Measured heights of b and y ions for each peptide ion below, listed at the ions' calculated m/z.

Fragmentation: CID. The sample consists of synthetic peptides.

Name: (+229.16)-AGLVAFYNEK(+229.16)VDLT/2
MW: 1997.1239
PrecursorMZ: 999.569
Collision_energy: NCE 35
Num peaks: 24
301.21 9 b1
358.23 19 b2
471.31 50 b3
524.30 3 y7++
570.38 41 b4
641.42 69 b5
679.36 3 y9++
714.88 12 y10++
776.45 44 b10++
788.49 22 b6
804.50 22 y5
825.98 100 b11++
883.50 75 b12++
933.55 16 y6
940.04 28 b13++
951.55 28 b7
1047.59 12 y7
1065.59 6 b8
1194.64 12 b9
1210.65 22 y8
1357.72 22 y9
1428.76 34 y10
1527.83 19 y11
1697.93 9 y13

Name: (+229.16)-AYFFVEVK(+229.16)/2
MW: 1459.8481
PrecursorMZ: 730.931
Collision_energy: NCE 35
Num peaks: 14
301.21 53 b1
376.28 76 y1
464.27 68 b2
475.34 89 y2
604.39 83 y3
611.34 84 b3
703.46 79 y4
758.41 74 b4
850.52 86 y5
857.48 64 b5
986.52 100 b6
997.59 80 y6
1085.59 41 b7
1160.66 57 y7

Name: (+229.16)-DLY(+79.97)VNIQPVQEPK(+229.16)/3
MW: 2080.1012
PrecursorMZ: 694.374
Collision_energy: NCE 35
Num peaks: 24
237.17 2 y2++
301.69 2 y3++
345.20 4 b1
365.72 3 y4++
376.28 17 y1
415.25 2 y5++
458.28 3 b2
463.78 100 y6++
473.33 47 y2
527.81 9 y7++
584.35 7 y8++
602.37 16 y3
641.37 6 y9++
701.31 4 b3
730.43 18 y4
800.38 6 b4
829.50 3 y5
868.96 1 y12++
914.42 11 b5
926.55 27 y6
1027.51 10 b6
1054.61 2 y7
1155.56 47 b7
1351.69 3 b9

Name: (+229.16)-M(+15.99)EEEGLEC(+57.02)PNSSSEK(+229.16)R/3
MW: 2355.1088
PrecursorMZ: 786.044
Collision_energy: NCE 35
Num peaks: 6
647.32 100 y9++
764.33 50 b4
796.90 25 y12++
861.42 25 y13++
925.94 25 y14++
1063.48 25 b7

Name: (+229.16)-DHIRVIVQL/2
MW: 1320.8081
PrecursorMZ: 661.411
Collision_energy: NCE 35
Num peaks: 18
260.16 3 y2
345.20 38 b1
359.23 3 y3
376.22 11 b4++
425.76 10 b5++
472.31 2 y4
482.26 24 b2
489.32 4 y8++
531.83 32 b7++
571.38 2 y5
595.34 100 b3
727.48 10 y6
751.44 3 b4
840.57 8 y7
850.51 2 b5
963.59 8 b6
977.63 51 y8
1062.66 16 b7

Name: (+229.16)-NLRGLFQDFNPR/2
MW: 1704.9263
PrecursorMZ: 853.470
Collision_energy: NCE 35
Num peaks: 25
272.17 5 y2
344.21 2 b1
386.21 1 y3
457.30 2 b2
533.28 95 y4
587.33 10 b8++
613.40 7 b3
625.33 2 y10++
648.31 4 y5
660.87 3 b9++
670.42 1 b4
681.87 4 y11++
717.89 14 b10++
766.41 9 b11++
776.37 4 y6
783.50 1 b5
923.44 2 y7
930.57 1 b6
1036.52 2 y8
1058.63 3 b7
1093.54 12 y9
1173.66 100 b8
1320.73 3 b9
1434.77 14 b10
1531.82 5 b11

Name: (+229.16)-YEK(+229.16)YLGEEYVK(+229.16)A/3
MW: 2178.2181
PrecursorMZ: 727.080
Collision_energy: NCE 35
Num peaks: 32
393.23 13 b1
419.75 1 y5++
440.27 23 b3++
447.31 43 y2
512.78 2 y7++
522.28 100 b2
546.38 41 y3
569.32 5 y8++
578.34 84 b5++
606.86 30 b6++
650.85 34 y9++
671.38 98 b7++
709.44 77 y4
735.90 97 b8++
817.43 93 b9++
829.48 45 y10++
838.49 41 y5
866.96 75 b10++
879.53 5 b3
894.00 29 y11++
967.53 39 y6
1024.55 68 y7
1042.60 6 b4
1045.59 1 b11++
1137.64 21 y8
1155.68 3 b5
1212.70 2 b6
1300.70 7 y9
1341.75 3 b7
1470.79 3 b8
1633.85 5 b9
1732.92 6 b10

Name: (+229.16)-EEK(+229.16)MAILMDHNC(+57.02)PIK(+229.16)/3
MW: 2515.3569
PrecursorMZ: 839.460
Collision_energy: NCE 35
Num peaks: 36
359.21 8 b1
373.73 8 y4++
376.28 53 y1
423.26 2 b3++
488.26 6 b2
489.36 20 y2
499.28 53 y6++
524.30 16 b5++
556.79 10 y7++
580.84 24 b6++
586.41 63 y3
622.31 12 y8++
637.38 47 b7++
678.85 10 y9++
702.90 24 b8++
735.39 10 y10++
746.44 65 y4
760.42 100 b9++
770.91 10 y11++
828.95 20 b10++
860.49 33 y5
885.97 29 b11++
965.98 24 b12++
976.55 8 b4
997.55 27 y6
1014.51 14 b13++
1015.06 6 y13++
1047.59 6 b5
1071.05 20 b14++
1112.57 8 y7
1160.67 12 b6
1243.61 6 y8
1273.76 14 b7
1356.70 4 y9
1404.80 8 b8
1519.83 35 b9

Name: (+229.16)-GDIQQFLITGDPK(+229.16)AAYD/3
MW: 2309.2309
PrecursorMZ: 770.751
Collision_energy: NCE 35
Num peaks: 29
297.11 14 y2
368.15 2 y3
402.22 10 b2
439.18 6 y4
447.25 18 y6++
515.30 16 b3
533.27 8 y8++
583.80 18 y9++
640.34 20 y10++
643.36 52 b4
696.88 18 y11++
796.44 4 y5
834.45 2 y13++
893.49 50 y6
898.48 4 y14++
918.49 32 b6
936.54 50 b13++
955.02 4 y15++
972.05 40 b14++
1007.57 100 b15++
1008.52 46 y7
1012.53 6 y16++
1031.57 32 b7
1065.54 46 y8
1144.66 16 b8
1166.59 18 y9
1245.70 4 b9
1279.67 4 y10
1417.75 6 b11